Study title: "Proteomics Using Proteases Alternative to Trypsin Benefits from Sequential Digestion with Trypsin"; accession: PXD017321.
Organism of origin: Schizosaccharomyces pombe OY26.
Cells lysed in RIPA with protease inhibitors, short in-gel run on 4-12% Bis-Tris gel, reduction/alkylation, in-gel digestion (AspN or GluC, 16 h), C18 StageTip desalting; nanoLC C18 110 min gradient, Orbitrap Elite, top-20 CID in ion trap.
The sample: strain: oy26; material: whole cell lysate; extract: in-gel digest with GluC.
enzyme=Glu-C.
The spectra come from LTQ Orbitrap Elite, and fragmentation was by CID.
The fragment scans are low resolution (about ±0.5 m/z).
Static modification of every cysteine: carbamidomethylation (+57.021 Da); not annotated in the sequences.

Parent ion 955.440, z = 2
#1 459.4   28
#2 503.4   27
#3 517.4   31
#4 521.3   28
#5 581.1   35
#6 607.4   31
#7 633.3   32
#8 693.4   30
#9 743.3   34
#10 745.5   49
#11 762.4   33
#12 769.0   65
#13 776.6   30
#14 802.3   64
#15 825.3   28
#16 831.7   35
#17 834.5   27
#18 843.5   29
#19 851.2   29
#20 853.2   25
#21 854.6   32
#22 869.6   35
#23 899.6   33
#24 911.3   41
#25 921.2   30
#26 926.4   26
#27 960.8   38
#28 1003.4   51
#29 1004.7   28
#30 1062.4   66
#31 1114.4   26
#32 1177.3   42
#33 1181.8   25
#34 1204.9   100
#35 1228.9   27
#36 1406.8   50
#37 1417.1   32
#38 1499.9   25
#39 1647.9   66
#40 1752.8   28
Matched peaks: b4 (517.4), y5 (633.3), b6 (745.5), b7 (802.3), b9 (1062.4), b12 (1406.8), b14 (1647.9)
Leading candidate: [+42.0106]-MEDVDLGFLSQEKLDE (90%)
PTMs: acetylation on the N-terminus; Formula: C82H128N18O32S; Theoretical neutral mass: 1908.8663 Da; Explained intensity: 24%; Backbone bonds with an ion: 7 of 15; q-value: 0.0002